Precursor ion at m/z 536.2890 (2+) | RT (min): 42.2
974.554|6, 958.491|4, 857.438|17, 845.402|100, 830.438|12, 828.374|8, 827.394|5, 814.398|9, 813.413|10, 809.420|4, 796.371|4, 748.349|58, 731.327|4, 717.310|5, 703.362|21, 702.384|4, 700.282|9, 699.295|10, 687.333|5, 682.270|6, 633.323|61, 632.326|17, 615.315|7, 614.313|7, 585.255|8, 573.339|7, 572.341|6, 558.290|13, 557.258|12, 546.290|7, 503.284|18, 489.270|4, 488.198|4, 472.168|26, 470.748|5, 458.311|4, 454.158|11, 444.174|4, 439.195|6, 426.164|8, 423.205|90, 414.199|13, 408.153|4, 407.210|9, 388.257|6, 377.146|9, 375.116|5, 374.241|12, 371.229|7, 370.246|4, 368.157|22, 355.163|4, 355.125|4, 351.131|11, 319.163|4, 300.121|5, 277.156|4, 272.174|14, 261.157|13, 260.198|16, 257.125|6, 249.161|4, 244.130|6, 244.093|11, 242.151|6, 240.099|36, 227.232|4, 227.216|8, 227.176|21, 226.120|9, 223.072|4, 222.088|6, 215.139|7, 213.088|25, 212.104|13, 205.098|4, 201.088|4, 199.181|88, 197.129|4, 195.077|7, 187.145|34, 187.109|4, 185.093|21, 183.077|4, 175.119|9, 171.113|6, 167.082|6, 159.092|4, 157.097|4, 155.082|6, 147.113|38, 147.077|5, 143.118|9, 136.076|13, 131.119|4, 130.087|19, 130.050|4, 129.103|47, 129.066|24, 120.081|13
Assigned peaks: y1-H2O 129.103, y1-NH3 130.087, y1 147.113, int. PD-CO 185.093, a2 199.181, int. PD 213.088, b2 227.176, y2-NH3 244.130, y2 261.157, int. PDS 300.121, y3 374.241, int. DSGD 375.116, y8-H2O++ 414.199, y8++ 423.205, int. PDSGD 472.168, y4 489.270, y5 546.290, int. PDSGDL 585.255, y6-H2O 615.315, y6 633.323, y7-NH3 731.327, y7 748.349, y8-H2O 827.394, y8-NH3 828.374, y8 845.402, y9 958.491
Leading candidate: ILPDSGDLNK (confidence 99%)
PTMs: none | Molecular formula: C46H78N12O17 | Calculated mass: 1070.5608 Da | Error: +2.5 ppm | Intensity explained: 52% | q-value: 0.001 | Species: Danio rerio

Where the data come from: The sample analysed here came from Danio rerio. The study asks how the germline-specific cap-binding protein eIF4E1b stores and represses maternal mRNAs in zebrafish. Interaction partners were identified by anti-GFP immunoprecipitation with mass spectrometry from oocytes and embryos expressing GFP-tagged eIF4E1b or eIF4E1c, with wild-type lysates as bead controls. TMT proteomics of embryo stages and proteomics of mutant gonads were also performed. The digest was prepared with trypsin. Fragmentation: HCD.